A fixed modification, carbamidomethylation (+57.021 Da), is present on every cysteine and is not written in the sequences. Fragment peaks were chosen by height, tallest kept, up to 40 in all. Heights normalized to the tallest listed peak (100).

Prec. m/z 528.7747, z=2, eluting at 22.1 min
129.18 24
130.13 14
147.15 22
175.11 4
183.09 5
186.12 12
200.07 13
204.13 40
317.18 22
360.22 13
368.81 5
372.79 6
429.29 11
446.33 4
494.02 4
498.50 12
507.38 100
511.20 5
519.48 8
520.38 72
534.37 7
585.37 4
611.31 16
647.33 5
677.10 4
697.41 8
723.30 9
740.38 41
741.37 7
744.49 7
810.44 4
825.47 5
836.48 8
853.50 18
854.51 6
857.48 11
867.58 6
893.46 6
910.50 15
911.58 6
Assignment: (+43.01)-RPNAEELGK (85%); another sequence or form (15%)
PTMs: carbamylation on the N-terminus
Chemical formula: C43H73N15O16
Calculated mass: 1055.5360 Da
Error: -1.1 ppm
Cleavages seen: 5 of 8
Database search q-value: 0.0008
Order not shown by the fragments: P2-E5
Ion assignments:
129.18 24 <y1-18>
130.13 14 <?>
147.15 22 <y1>
175.11 4 <?>
183.09 5 <?>
186.12 12 <y2-18>
200.07 13 <b1>
204.13 40 <y2>
317.18 22 <y3>
360.22 13 <?>
368.81 5 <?>
372.79 6 <?>
429.29 11 <y4-17 or y8^2+>
446.33 4 <y4>
494.02 4 <?>
498.50 12 <?>
507.38 100 <?>
511.20 5 <?>
519.48 8 <?>
520.38 72 <?>
534.37 7 <?>
585.37 4 <?>
611.31 16 <b5>
647.33 5 <?>
677.10 4 <?>
697.41 8 <?>
723.30 9 <b6-17>
740.38 41 <b6>
741.37 7 <b6 13C>
744.49 7 <?>
810.44 4 <?>
825.47 5 <a7>
836.48 8 <b7-17>
853.50 18 <b7>
854.51 6 <b7 13C>
857.48 11 <y8>
867.58 6 <?>
893.46 6 <b8-17>
910.50 15 <b8>
911.58 6 <b8 13C>

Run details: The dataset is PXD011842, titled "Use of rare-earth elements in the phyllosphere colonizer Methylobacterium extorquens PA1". organism=Methylorubrum extorquens PA1. Proteolytic enzyme: trypsin. The mass spectrometer used was Orbitrap Fusion, with HCD as the fragmentation method. Fragment tolerance: 0.5 m/z.